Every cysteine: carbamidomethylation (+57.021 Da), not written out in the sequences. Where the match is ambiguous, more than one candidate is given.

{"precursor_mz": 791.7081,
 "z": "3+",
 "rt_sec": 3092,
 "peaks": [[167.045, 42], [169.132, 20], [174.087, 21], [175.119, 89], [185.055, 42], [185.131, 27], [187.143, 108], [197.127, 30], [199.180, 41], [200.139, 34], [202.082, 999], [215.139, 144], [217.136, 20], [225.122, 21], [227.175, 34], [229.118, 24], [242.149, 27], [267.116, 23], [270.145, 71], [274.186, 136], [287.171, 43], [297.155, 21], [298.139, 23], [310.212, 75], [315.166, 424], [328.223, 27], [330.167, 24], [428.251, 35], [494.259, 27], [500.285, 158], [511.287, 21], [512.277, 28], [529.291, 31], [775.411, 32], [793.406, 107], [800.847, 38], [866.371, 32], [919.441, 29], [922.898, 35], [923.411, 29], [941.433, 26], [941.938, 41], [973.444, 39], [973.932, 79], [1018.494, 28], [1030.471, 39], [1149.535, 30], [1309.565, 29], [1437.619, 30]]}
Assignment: SNILTLMYQCMQDKM[Oxidation]PEVR (0.99)
Chemical formula: C99H165N27O32S4 | Precursor mass error: +1.2 ppm | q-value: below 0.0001 | Protein: Transportin-1 (TNPO1, Q92973) | Protein positions: 674-692 | Taxon: Homo sapiens | Observed mass: 2372.102 Da | Stretches of unproven order: S1-N2, T5-L6, Q12-D13, K14-M15, P16-E17
Ions assigned:
m/z 175.119: y1
m/z 274.186: y2
m/z 500.285: y4
m/z 775.411: y6
m/z 1018.494: y8
m/z 1149.535: y9
m/z 1309.565: y10
m/z 1437.619: y11
m/z 800.847: y12²⁺
m/z 866.371: y13²⁺
m/z 202.082: b2
m/z 315.166: b3
m/z 428.251: b4
m/z 185.055: b2-NH3
m/z 297.155: b3-H2O
m/z 298.139: b3-NH3
m/z 511.287: b5-H2O
m/z 174.087: a2
m/z 287.171: a3
m/z 187.143: internal LT-CO
m/z 197.127: internal LT-H2O
m/z 199.180: internal IL-CO
m/z 215.139: internal LT
m/z 227.175: internal IL
m/z 229.118: internal EV
m/z 310.212: internal ILT-H2O
m/z 328.223: internal ILT

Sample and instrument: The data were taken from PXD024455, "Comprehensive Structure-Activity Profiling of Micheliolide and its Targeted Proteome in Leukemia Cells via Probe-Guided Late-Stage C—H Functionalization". Derived from Homo sapiens. Sample details: strain: M9-ENL1; material: cell lysate; extract: neutravidin pull-down with biotinylated micheliolide probe. Cleavage enzyme: trypsin. Recorded with HCD fragmentation (instrument: Q Exactive Plus).